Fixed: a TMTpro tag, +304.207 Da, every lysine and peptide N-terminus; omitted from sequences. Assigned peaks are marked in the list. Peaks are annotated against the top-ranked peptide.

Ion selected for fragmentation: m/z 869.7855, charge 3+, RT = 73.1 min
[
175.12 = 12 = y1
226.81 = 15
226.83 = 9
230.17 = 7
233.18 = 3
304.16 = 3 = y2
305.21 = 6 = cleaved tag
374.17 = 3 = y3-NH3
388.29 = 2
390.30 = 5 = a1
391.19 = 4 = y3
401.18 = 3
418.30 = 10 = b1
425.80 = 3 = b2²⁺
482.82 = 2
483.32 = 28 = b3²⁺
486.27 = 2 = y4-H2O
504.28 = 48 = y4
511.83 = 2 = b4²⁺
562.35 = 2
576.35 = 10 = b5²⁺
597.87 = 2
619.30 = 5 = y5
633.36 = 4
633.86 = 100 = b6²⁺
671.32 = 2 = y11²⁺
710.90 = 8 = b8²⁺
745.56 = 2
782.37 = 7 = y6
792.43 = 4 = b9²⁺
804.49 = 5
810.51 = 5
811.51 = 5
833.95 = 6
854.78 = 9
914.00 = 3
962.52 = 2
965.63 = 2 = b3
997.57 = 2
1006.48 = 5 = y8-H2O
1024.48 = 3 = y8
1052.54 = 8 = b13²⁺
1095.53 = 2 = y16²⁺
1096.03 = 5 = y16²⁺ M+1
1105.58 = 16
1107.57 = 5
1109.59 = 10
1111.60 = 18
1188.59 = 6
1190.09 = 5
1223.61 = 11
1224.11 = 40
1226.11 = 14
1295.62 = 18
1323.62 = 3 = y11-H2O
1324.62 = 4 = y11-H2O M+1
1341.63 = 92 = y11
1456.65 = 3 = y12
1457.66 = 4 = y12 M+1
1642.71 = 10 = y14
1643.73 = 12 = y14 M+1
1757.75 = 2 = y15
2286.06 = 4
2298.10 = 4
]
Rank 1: LKDGEDPGYT(+27.99)LYDLSER
Match probability: 85%
Not ruled out: none in contention
Modifications: formylation on T10
Formula: C103[13C]14H181N23[15N]4O39
Precursor mass error: -0.6 ppm
Intensity explained: 63%
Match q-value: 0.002
Measured neutral mass: 2606.335 Da
Residues whose order the peaks leave open: P7-G8, T10-L11

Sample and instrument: Protease for the digest: trypsin. The data come from Orbitrap Fusion Lumos.